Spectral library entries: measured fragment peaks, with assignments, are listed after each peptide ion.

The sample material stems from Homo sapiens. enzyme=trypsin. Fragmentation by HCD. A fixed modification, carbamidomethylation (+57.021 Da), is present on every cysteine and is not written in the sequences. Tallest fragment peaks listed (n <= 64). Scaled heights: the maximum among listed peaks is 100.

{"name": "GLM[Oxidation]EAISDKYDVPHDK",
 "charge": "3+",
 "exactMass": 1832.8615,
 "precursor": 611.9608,
 "peak_list": {"129.102": [18, "y1-H2O"],"136.075": [3, "immonium Y"],"143.118": [100, "a2"],"147.112": [7, "y1"],"171.112": [35, "b2"],"180.101": 6,"201.086": [6, "int(EA)"],"213.086": 3,"226.118": 7,"235.117": [10, "int(PH)"],"248.628": [3, "y4 2+"],"254.148": [7, "b3-CH4SO"],"262.139": [19, "y2"],"277.084": [22, "int(M[Oxidation]E)"],"284.123": 3,"296.160": 3,"318.147": [17, "b3"],"348.122": [23, "int(M[Oxidation]EA)"],"350.144": [9, "int(PHD)"],"399.198": [13, "y3"],"454.229": [6, "b5-CH4SO"],"461.208": [7, "int(LM[Oxidation]EA)"],"478.241": [10, "y4-H2O"],"496.179": 3,"496.251": [84, "y4"],"501.254": [9, "y8 2+"],"518.227": [8, "b5"],"528.253": 6,"533.926": 18,"549.586": 7,"555.256": [9, "y14 3+"],"558.767": [7, "y9 2+"],"584.623": 7,"585.285": 3,"590.628": [12, "p-CH4SO 3+"],"590.962": [18, "p-CH4SO 3+ iso1"],"593.286": 8,"595.320": [31, "y5"],"602.285": [26, "y10 2+"],"609.246": 3,"621.287": 3,"658.827": [27, "y11 2+"],"685.812": 3,"694.344": [45, "y12 2+"],"708.312": 11,"710.346": [25, "y6"],"749.860": [15, "y13-H2O 2+"],"758.867": [52, "y13 2+"],"793.370": 3,"800.381": [31, "y14-CH4SO 2+"],"815.376": 3,"821.401": 6,"823.378": [9, "y14-H2O 2+"],"832.383": [64, "y14 2+"],"873.408": [33, "y7"],"892.434": 3,"922.420": 5,"1001.504": [10, "y8"],"1021.481": 3,"1069.455": 5,"1116.526": [6, "y9"],"1168.519": 7,"1203.556": [19, "y10"],"1316.644": [3, "y11"]}}
Probability: 0.99